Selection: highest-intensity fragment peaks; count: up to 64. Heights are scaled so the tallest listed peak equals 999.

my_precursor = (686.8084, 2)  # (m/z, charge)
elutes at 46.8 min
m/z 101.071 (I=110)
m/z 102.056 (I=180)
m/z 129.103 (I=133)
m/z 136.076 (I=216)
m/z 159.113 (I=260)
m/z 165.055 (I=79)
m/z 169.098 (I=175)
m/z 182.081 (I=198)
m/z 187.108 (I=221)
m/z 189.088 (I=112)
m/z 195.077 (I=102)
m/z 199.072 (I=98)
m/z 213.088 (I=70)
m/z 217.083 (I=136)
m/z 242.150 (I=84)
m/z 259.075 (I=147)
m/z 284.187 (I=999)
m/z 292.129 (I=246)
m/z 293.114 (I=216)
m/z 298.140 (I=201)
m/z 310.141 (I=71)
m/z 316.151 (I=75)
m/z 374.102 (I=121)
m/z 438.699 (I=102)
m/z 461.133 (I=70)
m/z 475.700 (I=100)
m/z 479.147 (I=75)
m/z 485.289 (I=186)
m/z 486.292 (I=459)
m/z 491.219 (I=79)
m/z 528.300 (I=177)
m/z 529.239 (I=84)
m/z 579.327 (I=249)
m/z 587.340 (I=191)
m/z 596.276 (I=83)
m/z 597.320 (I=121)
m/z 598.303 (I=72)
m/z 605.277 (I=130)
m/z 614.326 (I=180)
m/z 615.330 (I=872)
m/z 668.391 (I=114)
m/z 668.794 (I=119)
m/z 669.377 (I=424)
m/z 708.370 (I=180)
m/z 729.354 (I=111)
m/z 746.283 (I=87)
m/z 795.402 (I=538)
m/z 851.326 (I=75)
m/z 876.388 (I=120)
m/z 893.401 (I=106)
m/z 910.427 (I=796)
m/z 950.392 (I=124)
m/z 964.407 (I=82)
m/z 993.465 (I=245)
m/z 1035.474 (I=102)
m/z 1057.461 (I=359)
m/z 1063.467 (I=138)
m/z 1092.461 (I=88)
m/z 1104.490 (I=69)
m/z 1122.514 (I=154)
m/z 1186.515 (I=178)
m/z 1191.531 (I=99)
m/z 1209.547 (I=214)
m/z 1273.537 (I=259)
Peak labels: y7 at 910.427, y6 at 795.402, y8 at 1057.461, a2 at 159.113, y10 at 1273.537, y4 at 579.327, y2-H2O at 292.129, y8-CH4SO at 993.465, b2 at 187.108, Imm-Y at 136.076, y2-NH3 at 293.114, y10-CH4SO at 1209.547, b3-H2O at 298.140, y1 at 182.081, Imm-E at 102.056, y5 at 708.370, y9 at 1186.515, b2-H2O at 169.098, y9-CH4SO at 1122.514, b9 at 1063.467, internal SE at 217.083, b8 at 950.392, internal SE-CO at 189.088, Imm-Q at 101.071, y7-NH3 at 893.401, b8++ at 475.700, b10 at 1191.531, internal SE-H2O at 199.072, internal LQ at 242.150, y8++ at 529.239, b10++ at 596.276, b3 at 316.151, internal SEM(ox)D at 479.147, y2 at 310.141
Candidate: VSEM(ox)DSERLQY
Confidence: 99%
Theoretical neutral mass: 1371.5976 Da; Precursor mass error: +3.3 ppm; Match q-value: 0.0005; Organism: Homo sapiens; Precursor neutral mass: 1371.602 Da

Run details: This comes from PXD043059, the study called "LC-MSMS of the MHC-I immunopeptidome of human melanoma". The biological source of the sample is Homo sapiens. The sample: extract: MHC class I immunoprecipitated peptides. Enzyme: none (no digestion step). Run on orbitrap.